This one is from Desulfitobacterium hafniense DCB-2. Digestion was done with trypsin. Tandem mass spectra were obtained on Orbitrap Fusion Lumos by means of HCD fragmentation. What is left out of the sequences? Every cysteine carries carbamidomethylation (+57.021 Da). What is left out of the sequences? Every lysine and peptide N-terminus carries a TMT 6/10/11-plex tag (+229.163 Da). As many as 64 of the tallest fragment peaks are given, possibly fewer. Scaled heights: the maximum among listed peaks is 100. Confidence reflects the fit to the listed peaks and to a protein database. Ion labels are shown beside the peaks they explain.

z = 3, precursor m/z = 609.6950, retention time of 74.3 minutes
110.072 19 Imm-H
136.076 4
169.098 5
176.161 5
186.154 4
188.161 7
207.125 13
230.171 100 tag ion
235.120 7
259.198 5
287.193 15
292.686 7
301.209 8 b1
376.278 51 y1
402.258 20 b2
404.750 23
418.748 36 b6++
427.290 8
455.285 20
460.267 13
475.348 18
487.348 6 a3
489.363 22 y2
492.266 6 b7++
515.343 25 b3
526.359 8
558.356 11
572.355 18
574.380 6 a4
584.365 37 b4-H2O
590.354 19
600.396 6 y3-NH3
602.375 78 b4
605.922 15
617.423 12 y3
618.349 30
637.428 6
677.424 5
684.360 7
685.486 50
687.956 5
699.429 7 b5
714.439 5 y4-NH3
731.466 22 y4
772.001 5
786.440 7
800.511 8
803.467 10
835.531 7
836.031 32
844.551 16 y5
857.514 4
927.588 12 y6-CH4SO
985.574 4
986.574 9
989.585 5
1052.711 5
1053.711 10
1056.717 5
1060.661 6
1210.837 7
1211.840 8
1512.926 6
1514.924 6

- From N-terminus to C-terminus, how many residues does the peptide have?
  Residues: 12.

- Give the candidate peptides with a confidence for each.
  ATISPHM[Oxidation]LNQLK (99%)
Probable second peptide in the scan: GPAYPAKPIVK, charge 3, m/z 610.06; its peaks: b3 455.29, y2 475.35, b4 618.35, y4 685.49, b6 786.44, y7 1210.84